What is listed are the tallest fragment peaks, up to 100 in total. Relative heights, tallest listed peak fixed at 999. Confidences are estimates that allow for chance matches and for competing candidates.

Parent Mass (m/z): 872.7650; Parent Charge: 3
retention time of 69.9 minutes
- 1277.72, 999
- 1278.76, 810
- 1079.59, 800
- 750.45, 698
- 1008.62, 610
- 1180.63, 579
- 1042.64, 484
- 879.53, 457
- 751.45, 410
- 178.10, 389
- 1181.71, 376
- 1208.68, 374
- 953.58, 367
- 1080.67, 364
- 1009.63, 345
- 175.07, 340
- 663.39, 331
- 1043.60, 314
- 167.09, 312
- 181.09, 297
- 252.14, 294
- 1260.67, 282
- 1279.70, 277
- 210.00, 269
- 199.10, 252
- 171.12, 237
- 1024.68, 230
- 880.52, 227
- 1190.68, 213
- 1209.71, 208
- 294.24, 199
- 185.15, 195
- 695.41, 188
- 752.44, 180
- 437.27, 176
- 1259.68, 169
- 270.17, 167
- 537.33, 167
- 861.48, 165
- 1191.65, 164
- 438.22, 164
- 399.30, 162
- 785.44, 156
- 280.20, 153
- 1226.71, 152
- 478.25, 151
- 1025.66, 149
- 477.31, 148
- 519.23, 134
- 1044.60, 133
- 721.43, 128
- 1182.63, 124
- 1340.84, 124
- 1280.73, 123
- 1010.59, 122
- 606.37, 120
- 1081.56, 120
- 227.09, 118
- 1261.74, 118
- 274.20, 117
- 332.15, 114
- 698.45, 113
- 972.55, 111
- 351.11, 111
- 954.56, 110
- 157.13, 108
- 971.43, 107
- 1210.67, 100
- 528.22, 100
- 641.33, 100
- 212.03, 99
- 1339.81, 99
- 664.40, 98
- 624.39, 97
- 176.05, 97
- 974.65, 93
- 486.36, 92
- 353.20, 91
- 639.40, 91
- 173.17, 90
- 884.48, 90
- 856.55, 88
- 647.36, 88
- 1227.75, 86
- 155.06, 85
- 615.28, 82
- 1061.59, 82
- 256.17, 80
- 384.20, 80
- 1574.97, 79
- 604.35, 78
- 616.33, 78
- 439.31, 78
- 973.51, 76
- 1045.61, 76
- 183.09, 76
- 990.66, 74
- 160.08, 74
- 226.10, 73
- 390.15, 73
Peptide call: YPSPPVGSVSAPSLPTAEESPEYVR
Probability correct: 0.99
Modified residues: none
Monoisotopic mass: 2615.2755 Da
Backbone bonds with an ion: 17 of 24
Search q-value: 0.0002
Neutral mass: 2615.273 Da
Order not shown by the fragments: Y1-V6, P12-S13, P21-E22
Annotation: 175.07 y1 | 256.17 y2-H2O | 274.20 y2 | 437.27 y3 | 639.40 y11++ | 641.33 b6 | 663.39 y5 | 664.40 y5 isotope | 698.45 b7 | 750.45 y6 | 751.45 y6 isotope | 785.44 b8 | 856.55 a9 | 861.48 y7-H2O | 879.53 y7 | 880.52 y7 isotope | 884.48 b9 | 953.58 b10-H2O | 954.56 b10-H2O isotope | 971.43 b10 | 990.66 y8-H2O | 1008.62 y8 | 1009.63 y8 isotope | 1024.68 b11-H2O | 1025.66 b11-H2O isotope | 1042.64 b11 | 1043.60 b11 isotope | 1061.59 y9-H2O | 1079.59 y9 | 1080.67 y9 isotope | 1180.63 y10 | 1181.71 y10 isotope | 1208.68 b13-H2O | 1209.71 b13-H2O isotope | 1226.71 b13 | 1227.75 b13 isotope | 1259.68 y11-H2O | 1260.67 y11-NH3 | 1261.74 y11-NH3 isotope | 1277.72 y11 | 1278.76 y11 isotope | 1339.81 b14 | 1574.97 y14

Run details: For digestion, trypsin was used. Ions fragmented via HCD. Low-resolution MS/MS; allow 0.5 m/z on fragment masses.